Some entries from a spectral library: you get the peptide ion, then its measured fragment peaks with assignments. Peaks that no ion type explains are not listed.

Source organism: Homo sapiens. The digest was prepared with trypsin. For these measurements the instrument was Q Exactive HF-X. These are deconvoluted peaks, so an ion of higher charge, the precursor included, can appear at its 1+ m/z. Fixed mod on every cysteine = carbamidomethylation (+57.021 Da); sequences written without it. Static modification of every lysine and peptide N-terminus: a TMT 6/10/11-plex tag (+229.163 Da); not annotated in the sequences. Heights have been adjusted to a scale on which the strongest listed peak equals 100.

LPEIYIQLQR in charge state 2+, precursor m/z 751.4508
> 230.170 (100%) (tag ion)
> 1159.647 (39%) (y9)
> 1501.891 (25%) (prec)
> 315.259 (25%) (a1)
> 343.254 (24%) (b1)
> 136.076 (18%) (immonium Y)
> 175.119 (16%) (y1)
> 340.187 (10%) (internal PEI)
> 682.434 (7%) (b4)
> 845.496 (7%) (b5)
> 933.551 (6%) (y7)
> 569.349 (5%) (b3)
> 503.249 (4%) (internal PEIY)
> 101.071 (3%) (immonium Q)
> 820.467 (3%) (y6)
> 958.582 (3%) (b6)
> 286.151 (3%) (y2-NH3)
> 102.055 (3%) (immonium E)
> 405.213 (2%) (internal YIQ)
> 1086.639 (2%) (b7)
> 616.335 (2%) (internal PEIYI)
> 657.403 (2%) (y5)
> 1062.592 (2%) (y8)
> 158.092 (2%) (y1-NH3)
> 303.178 (2%) (y2)
> 399.234 (2%) (y3-NH3)
Confidence: almost certain

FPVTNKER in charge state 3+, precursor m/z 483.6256
> 1448.863 (100%) (prec)
> 230.170 (71%) (tag ion)
> 1072.631 (63%) (y7)
> 175.119 (40%) (y1)
> 377.238 (34%) (b1)
> 120.081 (19%) (immonium F)
> 1145.707 (12%) (b6)
> 349.243 (11%) (a1)
> 158.092 (9%) (y1-NH3)
> 1055.603 (6%) (y7-NH3)
> 112.087 (5%) (immonium R-NH3)
> 1274.747 (5%) (b7)
> 1246.758 (5%) (a7)
> 876.510 (5%) (y5)
> 859.484 (3%) (y5-NH3)
> 758.435 (3%) (y4-NH3)
> 674.408 (3%) (b4)
> 102.055 (3%) (immonium E)
Confidence: almost certain

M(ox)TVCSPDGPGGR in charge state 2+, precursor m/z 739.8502
> 443.236 (100%) (y5)
> 972.465 (34%) (b7-CH4SO)
> 230.170 (19%) (tag ion)
> 1001.445 (14%) (y10)
> 175.119 (12%) (y1)
> 760.386 (9%) (b5-CH4SO)
> 1102.492 (8%) (y11)
> 426.210 (7%) (y5-NH3)
> 673.354 (7%) (b4-CH4SO)
> 513.323 (6%) (b3-CH4SO)
> 1029.488 (5%) (b8-CH4SO)
> 414.255 (5%) (b2-CH4SO)
> 902.378 (5%) (y9)
> 158.092 (5%) (y1-NH3)
> 1036.462 (4%) (b7)
> 369.188 (4%) (y4-NH3)
> 112.087 (3%) (immonium R-NH3)
> 655.315 (3%) (y7)
> 377.205 (3%) (b1)
> 386.214 (3%) (y4)
> 742.341 (3%) (y8)
> 737.353 (2%) (b4)
> 478.253 (2%) (b2)
> 577.322 (2%) (b3)
> 824.387 (2%) (b5)
> 1085.466 (2%) (y11-NH3)
> 638.288 (2%) (y7-NH3)
Confidence: almost certain

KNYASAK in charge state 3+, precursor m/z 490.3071
> 1468.909 (100%) (prec)
> 230.170 (54%) (tag ion)
> 836.539 (24%) (a3)
> 376.275 (18%) (y1)
> 534.345 (12%) (y3)
> 864.534 (12%) (b3)
> 1022.602 (9%) (b5)
> 701.471 (9%) (b2)
> 935.571 (9%) (b4)
> 605.382 (9%) (y4)
> 587.427 (6%) (b1)
> 136.076 (6%) (immonium Y)
> 559.432 (6%) (a1)
> 447.312 (6%) (y2)
> 673.475 (6%) (a2)
> 907.574 (6%) (a4)
> 882.487 (5%) (y6)
> 768.445 (3%) (y5)
> 429.300 (3%) (y2-H2O)
> 1093.640 (2%) (b6)
> 484.630 (2%) (prec-NH3+++)
Confidence: almost certain